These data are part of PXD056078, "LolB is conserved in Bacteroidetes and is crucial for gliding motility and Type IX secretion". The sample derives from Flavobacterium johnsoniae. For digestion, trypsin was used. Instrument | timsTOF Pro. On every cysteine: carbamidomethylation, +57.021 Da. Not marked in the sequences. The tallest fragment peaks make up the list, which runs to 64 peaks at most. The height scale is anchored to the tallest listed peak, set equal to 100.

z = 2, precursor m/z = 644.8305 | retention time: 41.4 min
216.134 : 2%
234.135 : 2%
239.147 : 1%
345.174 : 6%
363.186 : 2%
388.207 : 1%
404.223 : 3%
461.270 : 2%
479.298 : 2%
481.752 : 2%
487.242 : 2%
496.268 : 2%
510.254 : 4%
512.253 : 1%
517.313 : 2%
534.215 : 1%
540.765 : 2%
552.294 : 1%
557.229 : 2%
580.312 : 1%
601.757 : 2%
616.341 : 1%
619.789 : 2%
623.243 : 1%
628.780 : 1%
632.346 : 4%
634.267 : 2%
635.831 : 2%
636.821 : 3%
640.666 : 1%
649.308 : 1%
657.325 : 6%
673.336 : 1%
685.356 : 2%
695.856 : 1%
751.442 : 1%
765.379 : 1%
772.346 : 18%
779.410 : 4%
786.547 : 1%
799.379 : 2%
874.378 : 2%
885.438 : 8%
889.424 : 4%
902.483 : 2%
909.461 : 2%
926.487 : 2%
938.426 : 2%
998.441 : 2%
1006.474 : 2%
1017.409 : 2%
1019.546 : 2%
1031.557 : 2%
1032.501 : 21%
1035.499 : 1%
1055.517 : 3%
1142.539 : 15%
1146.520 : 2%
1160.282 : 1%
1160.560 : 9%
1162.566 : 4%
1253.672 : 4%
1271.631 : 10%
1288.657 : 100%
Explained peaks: 363.186 -> y3 | 510.254 -> y4 | 657.325 -> y5 | 772.346 -> y6 | 885.438 -> y7 | 1032.501 -> y8 | 1160.560 -> y9 | 404.223 -> b3 | 517.313 -> b4 | 632.346 -> b5 | 779.410 -> b6 | 926.487 -> b7 | 1055.517 -> b8 | 1142.539 -> b9 | 216.134 -> y2-H2O | 345.174 -> y3-H2O | 239.147 -> b2-H2O | 909.461 -> b7-NH3 | 635.831 -> prec-H2O++ | 1288.657 -> prec
Potential peptides:
1) KQFLDFFESK	confident, 99%
Modified residues: none; Formula: C62H89N13O17; Theoretical neutral mass: 1287.6499 Da; Cleavages seen: 9 of 9; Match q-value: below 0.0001; Species: Flavobacterium johnsoniae; Neutral mass: 1287.646 Da